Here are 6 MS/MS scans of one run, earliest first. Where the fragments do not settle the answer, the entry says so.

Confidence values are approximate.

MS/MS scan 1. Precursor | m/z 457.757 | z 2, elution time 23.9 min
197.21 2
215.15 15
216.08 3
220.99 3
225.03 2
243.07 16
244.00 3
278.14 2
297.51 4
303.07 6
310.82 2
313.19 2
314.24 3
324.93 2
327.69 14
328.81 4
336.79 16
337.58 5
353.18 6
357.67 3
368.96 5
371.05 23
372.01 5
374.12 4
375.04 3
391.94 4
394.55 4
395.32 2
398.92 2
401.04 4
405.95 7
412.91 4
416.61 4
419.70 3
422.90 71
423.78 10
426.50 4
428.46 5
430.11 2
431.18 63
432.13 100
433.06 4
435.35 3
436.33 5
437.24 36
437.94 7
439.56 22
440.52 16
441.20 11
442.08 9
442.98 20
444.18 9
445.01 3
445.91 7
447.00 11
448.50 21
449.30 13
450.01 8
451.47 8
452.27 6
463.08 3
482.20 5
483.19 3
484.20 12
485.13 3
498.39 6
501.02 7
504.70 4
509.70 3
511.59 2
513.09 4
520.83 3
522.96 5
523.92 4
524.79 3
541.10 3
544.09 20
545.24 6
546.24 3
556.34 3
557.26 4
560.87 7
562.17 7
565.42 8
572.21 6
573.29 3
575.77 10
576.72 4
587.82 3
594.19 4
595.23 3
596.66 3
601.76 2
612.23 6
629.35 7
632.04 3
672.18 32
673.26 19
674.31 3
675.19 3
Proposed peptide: LEQLGAQR
Certainty: medium, 75%
Assignments:
  215.15 a2
  225.03 b2-H2O
  243.07 b2
  303.07 y2
  336.79 y6++
  371.05 b3
  372.01 b3 isotope
  374.12 y3
  431.18 y4
  484.20 b4
  485.13 b4 isotope
  544.09 y5
  545.24 y5 isotope
  594.19 b6-H2O
  612.23 b6
  672.18 y6
  673.26 y6 isotope

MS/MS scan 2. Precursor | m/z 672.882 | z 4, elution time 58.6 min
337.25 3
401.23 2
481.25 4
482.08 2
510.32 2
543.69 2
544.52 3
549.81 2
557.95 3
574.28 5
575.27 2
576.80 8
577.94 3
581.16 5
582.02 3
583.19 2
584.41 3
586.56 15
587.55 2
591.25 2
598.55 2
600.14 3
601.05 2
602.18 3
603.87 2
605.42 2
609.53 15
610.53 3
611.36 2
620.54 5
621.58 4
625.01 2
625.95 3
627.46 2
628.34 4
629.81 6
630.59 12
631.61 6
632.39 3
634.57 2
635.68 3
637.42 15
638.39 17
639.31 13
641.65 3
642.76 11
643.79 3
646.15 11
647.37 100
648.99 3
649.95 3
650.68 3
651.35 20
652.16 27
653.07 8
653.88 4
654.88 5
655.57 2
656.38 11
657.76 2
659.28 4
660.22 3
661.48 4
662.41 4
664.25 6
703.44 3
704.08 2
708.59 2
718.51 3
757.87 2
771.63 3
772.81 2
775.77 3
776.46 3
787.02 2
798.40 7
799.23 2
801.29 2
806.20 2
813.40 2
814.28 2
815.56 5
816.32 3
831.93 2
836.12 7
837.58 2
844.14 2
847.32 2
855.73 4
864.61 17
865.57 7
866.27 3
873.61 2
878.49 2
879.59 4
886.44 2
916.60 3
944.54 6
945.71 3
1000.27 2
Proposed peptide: HLLPLVQC(+57.02)PTLIVH(+57.02)GEKDPLVPR
Certainty: very low, 20%
Other possibilities: HLLPLVQC(+57.02)PTLIVHGE(+57.02)KDPLVPR [very low, 5%]; HLLPLVQC(+57.02)PTLIVHGEKD(+57.02)PLVPR [very low, 5%]; HLLPLVQC(+57.02)PTLIVHGEK(+57.02)DPLVPR [very low, 5%]
The peaks do not settle the modification site.
Assignments, taking the likeliest candidate:
  574.28 b5
  575.27 b5 isotope
  576.80 y15+++
  652.16 y11++
  864.61 y15++

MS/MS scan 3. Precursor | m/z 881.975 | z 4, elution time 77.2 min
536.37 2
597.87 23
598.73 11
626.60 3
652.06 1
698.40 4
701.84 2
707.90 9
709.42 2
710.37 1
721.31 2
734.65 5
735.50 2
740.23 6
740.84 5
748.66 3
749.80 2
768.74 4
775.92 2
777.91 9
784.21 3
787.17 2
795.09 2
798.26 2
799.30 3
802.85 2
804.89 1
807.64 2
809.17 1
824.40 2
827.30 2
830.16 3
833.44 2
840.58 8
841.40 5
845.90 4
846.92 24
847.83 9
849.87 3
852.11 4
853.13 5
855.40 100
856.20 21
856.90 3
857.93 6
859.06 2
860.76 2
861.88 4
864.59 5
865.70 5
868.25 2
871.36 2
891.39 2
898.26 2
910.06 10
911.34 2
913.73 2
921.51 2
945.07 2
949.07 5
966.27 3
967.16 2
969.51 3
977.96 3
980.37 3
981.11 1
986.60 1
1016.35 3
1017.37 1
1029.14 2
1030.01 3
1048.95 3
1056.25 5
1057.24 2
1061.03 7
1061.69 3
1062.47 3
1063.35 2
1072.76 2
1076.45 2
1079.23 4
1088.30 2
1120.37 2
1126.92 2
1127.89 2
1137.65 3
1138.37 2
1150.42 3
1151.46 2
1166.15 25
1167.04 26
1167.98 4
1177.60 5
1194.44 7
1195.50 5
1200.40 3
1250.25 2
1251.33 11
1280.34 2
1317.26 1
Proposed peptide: (+57.02)-GENLSLVVHGPGDIRLENYPIPELGPNDVLLK
Certainty: very low, 20%
Other possibilities: GENLSLVVH(+57.02)GPGDIRLENYPIPELGPNDVLLK [very low, 10%]
The peaks do not settle the modification site.
Assignments, taking the likeliest candidate:
  597.87 y11++
  707.90 b19+++
  777.91 b21+++
  855.40 y8
  910.06 b25+++
  1166.15 b21++
  1251.33 y23-H2O++

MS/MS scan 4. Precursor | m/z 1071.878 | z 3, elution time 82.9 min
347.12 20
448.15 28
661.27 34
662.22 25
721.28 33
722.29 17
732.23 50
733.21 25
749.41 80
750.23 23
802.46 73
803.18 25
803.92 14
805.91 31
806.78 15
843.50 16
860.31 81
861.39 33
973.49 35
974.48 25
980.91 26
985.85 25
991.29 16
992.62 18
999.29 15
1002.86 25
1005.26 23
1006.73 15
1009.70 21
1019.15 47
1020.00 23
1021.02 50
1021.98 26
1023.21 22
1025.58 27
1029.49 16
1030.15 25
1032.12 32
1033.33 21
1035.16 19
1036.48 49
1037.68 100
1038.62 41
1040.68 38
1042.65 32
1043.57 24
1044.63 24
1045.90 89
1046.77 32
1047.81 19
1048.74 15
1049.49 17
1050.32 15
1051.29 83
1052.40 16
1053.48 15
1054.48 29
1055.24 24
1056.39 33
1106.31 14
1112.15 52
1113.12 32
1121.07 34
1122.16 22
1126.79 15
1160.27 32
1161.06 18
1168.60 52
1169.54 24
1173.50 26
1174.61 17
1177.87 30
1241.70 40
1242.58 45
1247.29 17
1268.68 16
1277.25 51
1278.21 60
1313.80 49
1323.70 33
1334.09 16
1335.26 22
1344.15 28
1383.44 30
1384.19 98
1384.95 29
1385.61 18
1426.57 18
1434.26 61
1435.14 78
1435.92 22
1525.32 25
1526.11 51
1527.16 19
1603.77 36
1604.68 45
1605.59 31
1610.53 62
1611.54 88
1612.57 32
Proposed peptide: (+57.02)-SSIYGRPGAC(+57.02)YIDIPADFVTLQANVTSIK
Certainty: low, 60%
Assignments:
  347.12 y3
  448.15 y4
  661.27 y6
  721.28 b6
  722.29 b6 isotope
  732.23 y7
  733.21 y7 isotope
  749.41 b13++
  802.46 y15++
  805.91 b14++
  860.31 y8
  861.39 y8 isotope
  973.49 y9
  974.48 y9 isotope
  1021.02 b18++
  1054.48 y19++
  1106.31 b10
  1121.07 b20++
  1173.50 y11
  1174.61 y11 isotope
  1177.87 b21++
  1241.70 b22++
  1247.29 y23++
  1277.25 b23++
  1334.09 b24++
  1383.44 b25++
  1434.26 b26++
  1435.14 y26++
  1525.32 b28-H2O++
  1603.77 y15
  1610.53 b14

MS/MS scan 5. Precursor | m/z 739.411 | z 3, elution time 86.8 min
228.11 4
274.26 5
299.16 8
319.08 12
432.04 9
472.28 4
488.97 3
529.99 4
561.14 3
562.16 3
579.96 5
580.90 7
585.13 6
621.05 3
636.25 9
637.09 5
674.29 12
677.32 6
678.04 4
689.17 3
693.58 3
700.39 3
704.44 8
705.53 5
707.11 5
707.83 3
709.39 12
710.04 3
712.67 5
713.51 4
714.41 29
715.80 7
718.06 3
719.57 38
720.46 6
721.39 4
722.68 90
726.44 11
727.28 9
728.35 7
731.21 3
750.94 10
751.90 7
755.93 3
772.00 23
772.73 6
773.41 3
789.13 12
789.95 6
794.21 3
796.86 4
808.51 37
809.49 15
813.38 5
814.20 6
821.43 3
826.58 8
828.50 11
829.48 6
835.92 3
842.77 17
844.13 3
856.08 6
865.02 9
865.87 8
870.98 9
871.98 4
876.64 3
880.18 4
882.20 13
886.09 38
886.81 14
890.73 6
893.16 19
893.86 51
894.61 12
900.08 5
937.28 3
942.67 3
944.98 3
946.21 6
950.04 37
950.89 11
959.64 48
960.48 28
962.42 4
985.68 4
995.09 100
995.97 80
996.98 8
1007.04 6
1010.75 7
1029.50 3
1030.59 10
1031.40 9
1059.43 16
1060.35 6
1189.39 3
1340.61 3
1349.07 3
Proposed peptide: (+57.02)-VAAFDLDGVLALPSIAGAFRR
Certainty: medium, 65%
Assignments:
  228.11 b2
  299.16 b3
  561.14 b5
  579.96 y11++
  636.25 y12++
  674.29 b6
  772.00 y15++
  789.13 b7
  789.95 b7 isotope
  828.50 y16++ or b8-H2O
  886.09 y17++
  959.64 y18++
  995.09 y19++
  1030.59 y20++

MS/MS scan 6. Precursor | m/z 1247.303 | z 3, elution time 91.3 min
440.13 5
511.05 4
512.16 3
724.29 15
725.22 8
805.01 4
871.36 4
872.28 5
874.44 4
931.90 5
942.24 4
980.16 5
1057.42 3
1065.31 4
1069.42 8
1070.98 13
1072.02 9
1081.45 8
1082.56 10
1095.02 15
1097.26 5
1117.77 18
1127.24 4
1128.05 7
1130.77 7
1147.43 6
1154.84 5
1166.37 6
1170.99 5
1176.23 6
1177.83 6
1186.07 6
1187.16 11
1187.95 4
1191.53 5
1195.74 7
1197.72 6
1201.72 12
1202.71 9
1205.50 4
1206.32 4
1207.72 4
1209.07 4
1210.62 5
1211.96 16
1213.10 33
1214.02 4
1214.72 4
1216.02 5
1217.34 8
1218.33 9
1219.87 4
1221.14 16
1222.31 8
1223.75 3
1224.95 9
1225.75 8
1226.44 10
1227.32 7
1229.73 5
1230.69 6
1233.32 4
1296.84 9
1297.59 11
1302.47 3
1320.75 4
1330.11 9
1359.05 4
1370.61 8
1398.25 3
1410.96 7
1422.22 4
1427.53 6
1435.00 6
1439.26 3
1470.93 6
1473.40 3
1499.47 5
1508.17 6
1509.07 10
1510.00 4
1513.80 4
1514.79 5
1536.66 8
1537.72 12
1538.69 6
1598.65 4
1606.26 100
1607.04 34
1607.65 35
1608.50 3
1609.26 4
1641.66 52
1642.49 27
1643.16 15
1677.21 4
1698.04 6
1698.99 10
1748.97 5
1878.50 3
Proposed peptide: DQTIAPSSSLFNPEDFKPLDPTQ(+0.98)EPIFPPELLR
Certainty: low, 40%
Other possibilities: DQTIAPSSSLFN(+0.98)PEDFKPLDPTQEPIFPPELLR [very low, 10%]; DQTIAPSSSLFNPEDFKPLDPTQEPIFPPELLR as its M+1 isotope [very low, 5%]
Assignments, taking the likeliest candidate:
  724.29 y6
  725.22 y6 isotope
  871.36 y7
  1069.42 y18++
  1081.45 y9
  1095.02 y29+++
  1147.43 b11
  1210.62 y10
  1297.59 y22++
  1330.11 b24++
  1427.53 y24++
  1470.93 y25++
  1509.07 b27++
  1537.72 y13
  1538.69 y13 isotope
  1606.26 y28++ or b29++
  1641.66 y29++

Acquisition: The digestion used trypsin. Fragmentation was done with CID. Fragment tolerance: 0.5 m/z.